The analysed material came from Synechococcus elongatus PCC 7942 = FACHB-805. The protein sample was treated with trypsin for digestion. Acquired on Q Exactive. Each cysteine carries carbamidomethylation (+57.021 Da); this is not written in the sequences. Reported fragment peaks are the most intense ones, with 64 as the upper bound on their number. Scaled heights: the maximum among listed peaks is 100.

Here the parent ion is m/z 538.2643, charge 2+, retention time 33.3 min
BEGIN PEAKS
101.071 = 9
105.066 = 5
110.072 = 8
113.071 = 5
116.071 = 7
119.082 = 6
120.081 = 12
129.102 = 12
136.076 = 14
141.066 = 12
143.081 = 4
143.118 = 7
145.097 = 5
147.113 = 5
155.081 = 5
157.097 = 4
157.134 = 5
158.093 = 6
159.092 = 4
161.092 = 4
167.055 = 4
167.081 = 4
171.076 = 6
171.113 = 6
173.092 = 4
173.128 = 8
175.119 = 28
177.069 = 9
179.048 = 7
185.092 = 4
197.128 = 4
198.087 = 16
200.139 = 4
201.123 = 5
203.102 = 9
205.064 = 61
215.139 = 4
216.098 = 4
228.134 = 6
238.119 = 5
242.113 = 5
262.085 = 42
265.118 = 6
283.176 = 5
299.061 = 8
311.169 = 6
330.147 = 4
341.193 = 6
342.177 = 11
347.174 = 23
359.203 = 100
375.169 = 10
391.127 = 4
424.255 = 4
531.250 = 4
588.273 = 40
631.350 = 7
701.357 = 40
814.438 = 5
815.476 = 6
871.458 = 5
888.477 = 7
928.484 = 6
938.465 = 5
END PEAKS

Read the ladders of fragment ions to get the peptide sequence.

From precursor m/z 538.2643 and charge 2+, the neutral mass comes to 1074.514 Da.

y ions read from the C-terminal end; the starting point is water plus a proton (19.018):
y1 175.119: +156.101 = R
y3 359.203: +184.084 = a gap that could be P + S
y5 531.250: +172.047 = a gap that could be D + G
y6 588.273: +57.023 = G
y7 701.357: +113.084 = L/I
y8 814.438: +113.081 = L/I
y9 871.458: +57.020 = G
y10 928.484: +57.026 = G
Intact peptide (MH+) less the final y ion: 147.04 = M(+15.99)

b series, N-terminal end first, starting from the mass of a proton (1.007):
b2 205.064: +204.057 = a gap that could be G + M(+15.99)
b3 262.085: +57.021 = G
b4 375.169: +113.084 = L/I

Partial sequence: M(+15.99)GGLLG[172.047][184.084]R. L = Leu or Ile.

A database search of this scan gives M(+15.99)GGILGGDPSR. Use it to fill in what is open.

172.047: GD, 172.048 by calculation
184.084: PS, 184.085 by calculation
Calculated mass 1074.513 Da; observed 1074.514 Da.

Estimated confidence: 99%
Annotated peaks: 141.07 -> b2-CH4SO | 143.12 -> int(GI-CO) | 157.10 -> int(PS-CO) | 158.09 -> y1-NH3 | 167.08 -> int(PS-H2O) | 171.11 -> int(GI) | 175.12 -> y1 | 177.07 -> a2 | 185.09 -> int(PS) | 198.09 -> b3-CH4SO | 205.06 -> b2 | 228.13 -> int(GGI) | 262.09 -> b3 | 311.17 -> b4-CH4SO | 341.19 -> y3-H2O | 342.18 -> y3-NH3 | 347.17 -> a4 | 359.20 -> y3 | 375.17 -> b4 | 424.26 -> b5-CH4SO | 531.25 -> y5 | 588.27 -> y6 | 701.36 -> y7 | 814.44 -> y8 | 871.46 -> y9 | 928.48 -> y10